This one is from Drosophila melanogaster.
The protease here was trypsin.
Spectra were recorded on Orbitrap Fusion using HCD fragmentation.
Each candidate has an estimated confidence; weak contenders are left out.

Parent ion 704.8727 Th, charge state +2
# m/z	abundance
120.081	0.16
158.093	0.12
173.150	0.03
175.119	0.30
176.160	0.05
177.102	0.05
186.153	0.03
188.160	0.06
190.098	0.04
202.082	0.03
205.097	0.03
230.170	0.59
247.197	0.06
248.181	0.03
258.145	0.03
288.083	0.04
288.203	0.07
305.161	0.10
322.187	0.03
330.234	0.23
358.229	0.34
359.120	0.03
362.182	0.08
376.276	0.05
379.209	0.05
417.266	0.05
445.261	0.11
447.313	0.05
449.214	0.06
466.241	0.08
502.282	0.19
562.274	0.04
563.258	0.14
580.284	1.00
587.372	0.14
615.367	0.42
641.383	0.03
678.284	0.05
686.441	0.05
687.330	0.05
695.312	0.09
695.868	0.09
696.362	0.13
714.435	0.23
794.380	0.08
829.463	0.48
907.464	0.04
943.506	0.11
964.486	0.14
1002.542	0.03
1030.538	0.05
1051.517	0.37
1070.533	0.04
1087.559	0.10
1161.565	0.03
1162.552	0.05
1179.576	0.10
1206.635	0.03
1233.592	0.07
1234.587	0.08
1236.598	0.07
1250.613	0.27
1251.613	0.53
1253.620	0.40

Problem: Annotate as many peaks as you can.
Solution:
175.119: y1
322.187: y2
379.209: y3
466.241: y4
580.284: y5
695.312: y6
794.380: y7
907.464: y8
964.486: y9
1051.517: y10
358.229: b1
445.261: b2
502.282: b3
615.367: b4
714.435: b5
829.463: b6
943.506: b7
1030.538: b8
1087.559: b9
158.093: y1-NH3
305.161: y2-NH3
362.182: y3-NH3
449.214: y4-NH3
562.274: y5-H2O
563.258: y5-NH3
678.284: y6-NH3
1070.533: b9-NH3
330.234: a1
417.266: a2
587.372: a4
686.441: a5
1002.542: a8
695.868: p-H2O^2
696.362: p-NH3^2
177.102: internal GF-CO
202.082: internal NS
205.097: internal GF
258.145: internal SGL
120.081: Imm-F
230.170: cleaved tag

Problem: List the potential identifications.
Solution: [TMT6plex]-QSGLVDNSGFR (99%)